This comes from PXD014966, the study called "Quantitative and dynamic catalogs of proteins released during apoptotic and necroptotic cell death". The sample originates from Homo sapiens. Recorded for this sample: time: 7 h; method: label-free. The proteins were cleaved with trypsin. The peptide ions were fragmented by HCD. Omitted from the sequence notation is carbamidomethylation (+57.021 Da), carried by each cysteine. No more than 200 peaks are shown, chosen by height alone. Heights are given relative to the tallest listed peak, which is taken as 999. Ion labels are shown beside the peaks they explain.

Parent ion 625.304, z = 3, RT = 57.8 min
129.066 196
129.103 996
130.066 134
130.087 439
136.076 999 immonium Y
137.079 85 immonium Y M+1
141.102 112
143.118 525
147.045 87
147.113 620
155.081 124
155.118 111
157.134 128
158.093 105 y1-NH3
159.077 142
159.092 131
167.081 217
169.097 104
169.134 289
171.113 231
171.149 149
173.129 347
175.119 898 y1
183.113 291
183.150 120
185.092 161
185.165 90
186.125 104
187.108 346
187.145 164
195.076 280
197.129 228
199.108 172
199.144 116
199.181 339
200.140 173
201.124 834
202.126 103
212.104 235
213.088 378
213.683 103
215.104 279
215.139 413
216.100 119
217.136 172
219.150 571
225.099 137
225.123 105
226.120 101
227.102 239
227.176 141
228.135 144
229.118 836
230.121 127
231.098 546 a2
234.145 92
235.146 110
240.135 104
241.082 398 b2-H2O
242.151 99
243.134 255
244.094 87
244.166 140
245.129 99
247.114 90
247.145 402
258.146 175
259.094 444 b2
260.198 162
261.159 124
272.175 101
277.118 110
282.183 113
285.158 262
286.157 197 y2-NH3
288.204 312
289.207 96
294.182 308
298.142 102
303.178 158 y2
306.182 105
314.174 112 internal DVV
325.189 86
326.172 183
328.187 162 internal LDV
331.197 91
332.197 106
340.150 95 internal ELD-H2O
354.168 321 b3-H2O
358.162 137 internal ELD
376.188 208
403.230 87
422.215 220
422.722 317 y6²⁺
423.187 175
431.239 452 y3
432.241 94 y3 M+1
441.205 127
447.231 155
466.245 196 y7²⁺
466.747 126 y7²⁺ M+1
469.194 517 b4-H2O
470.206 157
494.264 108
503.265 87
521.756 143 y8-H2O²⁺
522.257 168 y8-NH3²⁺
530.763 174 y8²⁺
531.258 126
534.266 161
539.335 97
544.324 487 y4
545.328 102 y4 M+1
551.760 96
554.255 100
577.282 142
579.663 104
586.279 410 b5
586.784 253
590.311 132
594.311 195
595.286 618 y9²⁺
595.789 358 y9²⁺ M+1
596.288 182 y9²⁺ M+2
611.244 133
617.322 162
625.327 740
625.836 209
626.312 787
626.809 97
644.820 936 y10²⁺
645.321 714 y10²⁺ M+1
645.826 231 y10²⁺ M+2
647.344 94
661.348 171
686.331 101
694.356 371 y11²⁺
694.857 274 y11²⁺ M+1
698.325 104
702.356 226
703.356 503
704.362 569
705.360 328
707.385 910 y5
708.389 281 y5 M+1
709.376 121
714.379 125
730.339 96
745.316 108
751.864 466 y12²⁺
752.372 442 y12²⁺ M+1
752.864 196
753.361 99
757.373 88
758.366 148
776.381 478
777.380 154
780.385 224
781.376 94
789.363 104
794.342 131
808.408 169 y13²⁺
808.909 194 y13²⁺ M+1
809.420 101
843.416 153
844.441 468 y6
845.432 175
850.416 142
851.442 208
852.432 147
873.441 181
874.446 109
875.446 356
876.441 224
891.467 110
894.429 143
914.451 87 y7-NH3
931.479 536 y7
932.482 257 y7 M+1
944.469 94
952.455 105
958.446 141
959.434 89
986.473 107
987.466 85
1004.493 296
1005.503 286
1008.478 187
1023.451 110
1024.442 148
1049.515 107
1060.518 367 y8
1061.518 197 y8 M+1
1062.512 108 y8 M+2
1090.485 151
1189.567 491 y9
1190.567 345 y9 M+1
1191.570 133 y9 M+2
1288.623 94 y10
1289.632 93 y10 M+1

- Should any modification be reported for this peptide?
  No.

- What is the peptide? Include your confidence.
  EELDVVEESHYIQQR
Conf.: secure, 99%
Next best: none close

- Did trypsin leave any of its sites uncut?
  No, none.

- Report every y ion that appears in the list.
  y1, y2, y3, y4, y5, y6, y7, y8, y9, y10, y11, y12 and y13.

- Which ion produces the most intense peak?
  That's immonium Y at m/z 136.076, in other words the immonium ion of tyrosine.

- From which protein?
  DNA excision repair protein ERCC-6-like (ERCC6L, Q2NKX8), residues 686 to 700.